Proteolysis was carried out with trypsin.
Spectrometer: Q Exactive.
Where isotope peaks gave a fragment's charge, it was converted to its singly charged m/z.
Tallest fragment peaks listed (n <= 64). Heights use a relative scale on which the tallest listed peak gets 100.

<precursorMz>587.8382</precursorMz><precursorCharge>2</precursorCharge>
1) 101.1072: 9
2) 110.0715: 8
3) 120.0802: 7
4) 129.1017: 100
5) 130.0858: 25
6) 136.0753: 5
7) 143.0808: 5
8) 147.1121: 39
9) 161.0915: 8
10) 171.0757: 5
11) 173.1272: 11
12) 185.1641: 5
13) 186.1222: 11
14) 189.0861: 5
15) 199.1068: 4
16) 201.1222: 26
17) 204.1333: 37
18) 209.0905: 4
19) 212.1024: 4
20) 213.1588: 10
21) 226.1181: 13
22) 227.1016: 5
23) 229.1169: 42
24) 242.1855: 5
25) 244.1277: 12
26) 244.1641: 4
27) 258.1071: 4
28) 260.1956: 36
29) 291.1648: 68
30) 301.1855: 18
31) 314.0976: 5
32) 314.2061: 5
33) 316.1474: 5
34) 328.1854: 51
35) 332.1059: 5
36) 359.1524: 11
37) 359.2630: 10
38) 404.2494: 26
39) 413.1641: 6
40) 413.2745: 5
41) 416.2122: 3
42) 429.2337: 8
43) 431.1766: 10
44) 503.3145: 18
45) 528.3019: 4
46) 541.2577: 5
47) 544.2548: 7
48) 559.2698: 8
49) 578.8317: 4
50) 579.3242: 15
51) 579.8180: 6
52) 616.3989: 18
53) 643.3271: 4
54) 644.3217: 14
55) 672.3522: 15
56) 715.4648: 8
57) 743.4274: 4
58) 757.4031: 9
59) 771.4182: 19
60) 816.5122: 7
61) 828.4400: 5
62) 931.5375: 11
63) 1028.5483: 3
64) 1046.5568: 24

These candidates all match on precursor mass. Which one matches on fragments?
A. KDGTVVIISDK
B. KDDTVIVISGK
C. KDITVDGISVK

Candidate B, KDDTVIVISGK. The number of matched b and y ions is 5 for A, 16 for B and 7 for C.

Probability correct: 0.99
Fragment annotation: 129.10 y1-H2O, 291.16 y3, 147.11 y1, 204.13 y2, 201.12 internal TV, 404.25 y4, 130.09 y1-NH3, 1046.56 y10, 771.42 b7, 503.31 y5, 616.40 y6, 579.32 precursor-NH3++, 672.35 b6, 226.12 b2-H2O, 244.13 b2, 186.12 y2-H2O, 931.54 y9, 173.13 internal TV-CO, 359.15 b3, 213.16 internal VI, 431.18 internal DDTV, 101.11 a1, 559.27 b5, 429.23 internal DTVI, 715.46 y7, 816.51 y8, 314.21 internal TVI, 541.26 b5-H2O, 185.16 internal VI-CO, 314.10 internal DDT-H2O, 413.27 internal TVIV, 332.11 internal DDT, 227.10 b2-NH3, 316.15 internal DTV, 743.43 a7, 578.83 precursor-H2O++, 1028.55 b10